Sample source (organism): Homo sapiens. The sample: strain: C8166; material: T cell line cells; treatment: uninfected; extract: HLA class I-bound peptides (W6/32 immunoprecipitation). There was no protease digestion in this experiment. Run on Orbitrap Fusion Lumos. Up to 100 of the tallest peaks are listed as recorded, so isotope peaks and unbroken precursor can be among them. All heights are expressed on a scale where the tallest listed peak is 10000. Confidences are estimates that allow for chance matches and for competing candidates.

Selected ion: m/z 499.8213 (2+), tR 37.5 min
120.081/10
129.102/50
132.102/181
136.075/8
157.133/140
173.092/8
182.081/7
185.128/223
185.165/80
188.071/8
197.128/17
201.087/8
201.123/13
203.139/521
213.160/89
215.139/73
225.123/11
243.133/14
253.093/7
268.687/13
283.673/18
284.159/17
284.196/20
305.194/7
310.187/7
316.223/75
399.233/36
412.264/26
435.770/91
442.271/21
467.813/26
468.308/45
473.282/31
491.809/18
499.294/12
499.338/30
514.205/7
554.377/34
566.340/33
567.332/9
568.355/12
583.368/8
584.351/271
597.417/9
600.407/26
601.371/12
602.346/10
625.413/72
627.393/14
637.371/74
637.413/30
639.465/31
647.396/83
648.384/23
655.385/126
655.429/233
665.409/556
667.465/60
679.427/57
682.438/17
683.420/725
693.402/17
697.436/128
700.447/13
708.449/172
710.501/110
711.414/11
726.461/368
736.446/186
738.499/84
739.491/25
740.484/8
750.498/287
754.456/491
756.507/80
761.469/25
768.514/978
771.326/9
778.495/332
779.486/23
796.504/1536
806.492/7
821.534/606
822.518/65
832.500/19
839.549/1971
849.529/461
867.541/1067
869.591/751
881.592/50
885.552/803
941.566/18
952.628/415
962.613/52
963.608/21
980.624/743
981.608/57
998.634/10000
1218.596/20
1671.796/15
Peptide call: EIRGKVLAL [0.99]
Chemical formula: C45H83N13O12
Mass error: -0.4 ppm
Matched intensity: 76%
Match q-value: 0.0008
Species: Homo sapiens
Order not fixed by the main ion series: G4-K5
Marked peaks: 132.102 y1 +L, 203.139 y2 +A, 316.223 y3 +L, 600.407 y6 +GKV, 756.507 y7 +R, 869.591 y8 +I, 243.133 b2 +EI, 399.233 b3 +R, 584.351 b5 +GK, 683.420 b6 +V, 796.504 b7 +L, 867.541 b8 +A, 185.128 y2-H2O, 225.123 b2-H2O, 566.340 b5-H2O, 283.673 b5-H2O++, 665.409 b6-H2O, 778.495 b7-H2O, 849.529 b8-H2O, 215.139 a2, 655.429 a6, 768.514 a7, 839.549 a8, 998.634 prec, 284.196 int. VLA